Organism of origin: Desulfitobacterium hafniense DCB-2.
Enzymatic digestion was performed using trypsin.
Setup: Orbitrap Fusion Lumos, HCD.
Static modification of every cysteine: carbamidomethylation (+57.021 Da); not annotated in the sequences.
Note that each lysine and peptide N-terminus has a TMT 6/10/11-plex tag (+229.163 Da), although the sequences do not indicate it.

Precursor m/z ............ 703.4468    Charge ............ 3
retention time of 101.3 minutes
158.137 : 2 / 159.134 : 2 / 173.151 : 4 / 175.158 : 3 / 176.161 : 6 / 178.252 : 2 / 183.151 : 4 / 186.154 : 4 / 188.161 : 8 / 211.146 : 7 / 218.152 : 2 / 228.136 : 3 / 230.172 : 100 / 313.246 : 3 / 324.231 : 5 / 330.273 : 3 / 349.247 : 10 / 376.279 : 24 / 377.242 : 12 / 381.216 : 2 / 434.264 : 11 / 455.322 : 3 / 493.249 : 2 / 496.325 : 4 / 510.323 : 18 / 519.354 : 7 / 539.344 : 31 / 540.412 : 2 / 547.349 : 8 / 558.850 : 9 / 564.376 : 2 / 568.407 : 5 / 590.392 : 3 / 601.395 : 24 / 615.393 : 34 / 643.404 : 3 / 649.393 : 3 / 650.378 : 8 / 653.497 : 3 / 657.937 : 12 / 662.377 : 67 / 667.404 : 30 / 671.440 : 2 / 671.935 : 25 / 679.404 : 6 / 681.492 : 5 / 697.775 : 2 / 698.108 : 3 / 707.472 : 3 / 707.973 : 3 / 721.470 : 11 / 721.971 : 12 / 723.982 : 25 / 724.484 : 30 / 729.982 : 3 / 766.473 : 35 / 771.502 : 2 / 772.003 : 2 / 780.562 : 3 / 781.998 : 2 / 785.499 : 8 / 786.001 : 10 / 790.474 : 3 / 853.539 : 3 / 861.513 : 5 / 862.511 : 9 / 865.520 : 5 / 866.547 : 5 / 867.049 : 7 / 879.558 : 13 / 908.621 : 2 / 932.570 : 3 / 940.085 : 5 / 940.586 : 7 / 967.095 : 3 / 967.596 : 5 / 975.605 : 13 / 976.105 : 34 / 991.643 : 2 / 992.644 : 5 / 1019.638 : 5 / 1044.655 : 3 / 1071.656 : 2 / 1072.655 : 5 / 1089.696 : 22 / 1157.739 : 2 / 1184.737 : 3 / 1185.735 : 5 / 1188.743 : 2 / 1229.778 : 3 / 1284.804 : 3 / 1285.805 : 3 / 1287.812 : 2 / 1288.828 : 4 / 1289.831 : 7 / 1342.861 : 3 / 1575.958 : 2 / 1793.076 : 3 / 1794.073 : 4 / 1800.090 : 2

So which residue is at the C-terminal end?
Lysine, symbol K.

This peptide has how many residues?
It has 12 residues.

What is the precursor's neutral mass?
2107.319 Da, where the mass equals 3 times (m/z − 1.00728).

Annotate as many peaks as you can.
376.279 (y1 +K), 539.344 (y2 +Y), 667.404 (y3 +Q), 766.473 (y4 +V), 879.558 (y5 +I), 992.644 (y6 +L), 1089.696 (y7 +P), 723.982 (y8++ +K), 866.547 (y11++ +GLD), 377.242 (b1 +F), 434.264 (b2 +G), 547.349 (b3 +L), 662.377 (b4 +D), 1019.638 (b5 +K), 510.323 (b5++), 558.850 (b6++ +P), 1229.778 (b7 +L), 615.393 (b7++), 1342.861 (b8 +I), 671.935 (b8++), 721.470 (b9++ +V), 785.499 (b10++ +Q), 649.393 (y3-H2O), 650.378 (y3-NH3), 349.247 (a1), 519.354 (a3), 991.643 (a5), 697.775 (precursor-NH3+++), 183.151 (int. PL-CO), 211.146 (int. PL), 228.136 (int. VQ), 324.231 (int. PLI), 455.322 (int. KP), 568.407 (int. KPL), 643.404 (int. GLDK), 681.492 (int. KPLI), 230.172 (whole tag), 698.108 (precursor-NH3+++ iso1), 721.971 (b9++ iso1), 724.484 (y8++ iso1), 786.001 (b10++ iso1), 867.049 (y11++ iso1)

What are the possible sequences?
{"FGLDKPLIVQYK": "confident"}